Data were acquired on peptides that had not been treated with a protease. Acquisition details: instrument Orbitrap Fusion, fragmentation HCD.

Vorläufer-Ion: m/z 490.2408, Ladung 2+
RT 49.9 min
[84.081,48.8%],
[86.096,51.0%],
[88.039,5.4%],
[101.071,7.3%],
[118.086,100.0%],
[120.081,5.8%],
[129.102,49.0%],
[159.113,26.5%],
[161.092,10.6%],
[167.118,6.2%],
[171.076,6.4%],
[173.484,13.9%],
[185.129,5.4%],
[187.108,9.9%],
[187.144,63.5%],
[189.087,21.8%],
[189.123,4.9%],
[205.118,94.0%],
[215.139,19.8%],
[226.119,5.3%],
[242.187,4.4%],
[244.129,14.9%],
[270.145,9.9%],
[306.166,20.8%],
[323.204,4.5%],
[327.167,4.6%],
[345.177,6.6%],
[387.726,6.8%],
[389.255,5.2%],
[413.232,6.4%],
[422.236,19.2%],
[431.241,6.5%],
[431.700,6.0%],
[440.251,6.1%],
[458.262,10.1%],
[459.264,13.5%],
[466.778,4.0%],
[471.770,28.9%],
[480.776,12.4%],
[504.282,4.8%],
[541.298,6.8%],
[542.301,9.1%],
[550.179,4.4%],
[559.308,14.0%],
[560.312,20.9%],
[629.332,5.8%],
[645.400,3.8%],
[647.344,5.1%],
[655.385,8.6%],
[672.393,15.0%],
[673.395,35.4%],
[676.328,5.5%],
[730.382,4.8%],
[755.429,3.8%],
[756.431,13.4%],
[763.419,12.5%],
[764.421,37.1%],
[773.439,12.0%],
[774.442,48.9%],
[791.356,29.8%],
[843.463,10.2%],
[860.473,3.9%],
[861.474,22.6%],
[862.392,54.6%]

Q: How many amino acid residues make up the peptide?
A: Length: 9 residues.

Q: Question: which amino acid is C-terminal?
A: V, that is, valine.

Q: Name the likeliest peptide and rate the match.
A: KIFDGDDAV [99%]

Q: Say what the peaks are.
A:
ion	m/z
y1	118.086
b8	862.392
Imm-L/I	86.096
Imm-K-NH3	84.081
b7	791.356
b4-NH3++	244.129
b8++	431.700
Imm-F	120.081
b6	676.328
Imm-D	88.039
b3	389.255
y2	189.123
b4	504.282
b2	242.187
Probably mixed in: TLKDTITSV (2+, m/z 489.28): y2 205.118, b2 215.139, y3 306.166, b4 458.262, b5 559.308, b6 672.393, y7 763.419, b7 773.439, b8 860.473